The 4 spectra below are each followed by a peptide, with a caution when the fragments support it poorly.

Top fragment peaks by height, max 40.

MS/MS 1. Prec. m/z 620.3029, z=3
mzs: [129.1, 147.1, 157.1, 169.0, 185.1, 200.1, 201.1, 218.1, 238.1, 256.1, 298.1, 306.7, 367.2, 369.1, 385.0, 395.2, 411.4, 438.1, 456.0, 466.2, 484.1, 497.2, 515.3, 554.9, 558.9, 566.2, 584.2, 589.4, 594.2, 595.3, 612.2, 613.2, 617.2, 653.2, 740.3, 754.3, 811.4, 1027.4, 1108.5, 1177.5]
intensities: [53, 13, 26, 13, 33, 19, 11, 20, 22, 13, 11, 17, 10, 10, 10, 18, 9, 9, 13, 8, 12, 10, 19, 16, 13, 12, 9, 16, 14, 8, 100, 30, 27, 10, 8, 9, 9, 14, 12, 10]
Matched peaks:
129.1 → y(1)-H2O
147.1 → y(1)
157.1 → a(2)
185.1 → b(2)
200.1 → y(2)-H2O
218.1 → y(2)
238.1 → b(3)-H2O
256.1 → b(3)
306.7 → y(6)²⁺
385.0 → b(4)
411.4 → b(9)-H3PO4²⁺
438.1 → b(5)-H2O
456.0 → b(5)
497.2 → y(5)-H2O or y(10)-H2O²⁺
515.3 → y(5)
554.9 → y(11)²⁺
558.9 → y(16)³⁺ or y(17)-H3PO4³⁺
566.2 → b(6)-H2O
584.2 → b(6)
589.4 → y(12)-H3PO4²⁺
594.2 → y(6)-H2O
612.2 → y(6)
613.2 → y(6) iso1
653.2 → b(7)-H3PO4 or y(13)-H3PO4²⁺
740.3 → y(7)
811.4 → y(8)
1108.5 → y(11)
1177.5 → y(12)-H3PO4
Possible identities:
1. SPAEAKS[Phospho]PAEAKPPAEAK (99%)
Intensity explained: 78%

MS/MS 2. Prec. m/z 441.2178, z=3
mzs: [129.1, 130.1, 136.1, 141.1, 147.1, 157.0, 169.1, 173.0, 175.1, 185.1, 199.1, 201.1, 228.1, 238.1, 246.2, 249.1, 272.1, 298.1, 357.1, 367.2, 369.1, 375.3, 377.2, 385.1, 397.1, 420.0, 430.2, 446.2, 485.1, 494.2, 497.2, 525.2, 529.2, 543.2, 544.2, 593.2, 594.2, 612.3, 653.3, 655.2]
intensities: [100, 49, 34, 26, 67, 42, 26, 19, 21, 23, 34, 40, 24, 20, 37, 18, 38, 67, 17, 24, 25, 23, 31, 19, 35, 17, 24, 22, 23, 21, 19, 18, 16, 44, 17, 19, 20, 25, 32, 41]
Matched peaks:
129.1 → y(1)-H2O
147.1 → y(1)
157.0 → a(2)
185.1 → b(2)
228.1 → a(3) or y(2)-H2O
238.1 → b(3)-H2O
246.2 → y(2)
272.1 → y(5)²⁺
357.1 → a(4) or y(3)-H2O
367.2 → b(4)-H2O
375.3 → y(3)
385.1 → b(4)
420.0 → y(7)²⁺
446.2 → y(4)
543.2 → y(5)
544.2 → y(5) iso1
612.3 → b(6)
Possible identities:
1. SPAEVKS[Phospho]PAEVK (75%)
2. S[Phospho]PAEVKSPAEVK (20%)

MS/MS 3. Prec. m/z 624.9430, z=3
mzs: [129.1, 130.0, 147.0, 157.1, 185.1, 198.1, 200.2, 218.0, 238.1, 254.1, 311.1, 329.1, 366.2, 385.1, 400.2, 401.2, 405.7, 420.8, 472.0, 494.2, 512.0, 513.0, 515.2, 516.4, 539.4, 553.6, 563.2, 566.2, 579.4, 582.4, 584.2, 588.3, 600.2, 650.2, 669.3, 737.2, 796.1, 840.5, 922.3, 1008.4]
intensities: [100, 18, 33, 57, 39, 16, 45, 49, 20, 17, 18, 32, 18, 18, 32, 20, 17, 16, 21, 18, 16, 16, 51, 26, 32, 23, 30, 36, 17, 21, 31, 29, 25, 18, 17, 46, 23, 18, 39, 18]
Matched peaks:
129.1 → y(1)-H2O
147.0 → y(1)
157.1 → a(2)
185.1 → b(2)
218.0 → y(2)
254.1 → b(3)-H2O
329.1 → y(3)-H2O
405.7 → y(7)²⁺
420.8 → y(9)-H3PO4²⁺ or b(13)-H3PO4³⁺
472.0 → b(5)
515.2 → y(5)
553.6 → y(11)²⁺
584.2 → y(6)-H3PO4
588.3 → y(12)-H3PO4²⁺
600.2 → b(6)
669.3 → b(7)-H3PO4
737.2 → y(14)²⁺
840.5 → y(9)-H3PO4
1008.4 → y(11)-H3PO4
Possible identities:
1. SPSEAKS[Phospho]PAGAKS[Phospho]PAEAK (98%)
Intensity explained: 56%

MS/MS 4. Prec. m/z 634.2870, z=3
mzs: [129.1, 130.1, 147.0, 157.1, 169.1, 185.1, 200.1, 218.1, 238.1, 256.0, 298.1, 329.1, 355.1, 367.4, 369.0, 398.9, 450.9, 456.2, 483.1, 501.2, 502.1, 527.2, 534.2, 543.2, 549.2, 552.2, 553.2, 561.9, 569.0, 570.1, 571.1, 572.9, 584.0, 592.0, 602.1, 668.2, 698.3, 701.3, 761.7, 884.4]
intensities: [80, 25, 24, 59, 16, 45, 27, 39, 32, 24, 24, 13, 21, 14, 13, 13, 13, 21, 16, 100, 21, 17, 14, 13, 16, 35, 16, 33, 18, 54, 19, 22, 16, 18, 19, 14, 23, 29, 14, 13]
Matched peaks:
129.1 → y(1)-H2O
147.0 → y(1)
157.1 → a(2)
185.1 → b(2)
200.1 → y(2)-H2O
218.1 → y(2)
238.1 → b(3)-H2O
256.0 → b(3)
329.1 → y(3)-H2O
456.2 → b(5)
501.2 → y(5)
502.1 → y(5) iso1
527.2 → y(10)²⁺
549.2 → y(15)³⁺
561.9 → b(16)³⁺
572.9 → y(16)³⁺ or y(17)-H3PO4³⁺
668.2 → y(6)
698.3 → y(7)-H3PO4
884.4 → y(9)-H3PO4
Possible identities:
1. SPAEAKS[Phospho]PASVKS[Phospho]PGEAK (98%)
Intensity explained: 60%

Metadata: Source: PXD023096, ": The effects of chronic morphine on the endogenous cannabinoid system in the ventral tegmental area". Taxon: Rattus norvegicus. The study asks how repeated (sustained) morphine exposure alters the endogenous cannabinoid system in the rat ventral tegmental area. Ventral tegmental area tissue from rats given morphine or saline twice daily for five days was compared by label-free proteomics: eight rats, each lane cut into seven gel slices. Note that the instrument was Orbitrap Fusion Lumos. Fragment masses are of low resolution, good to about 0.5 m/z.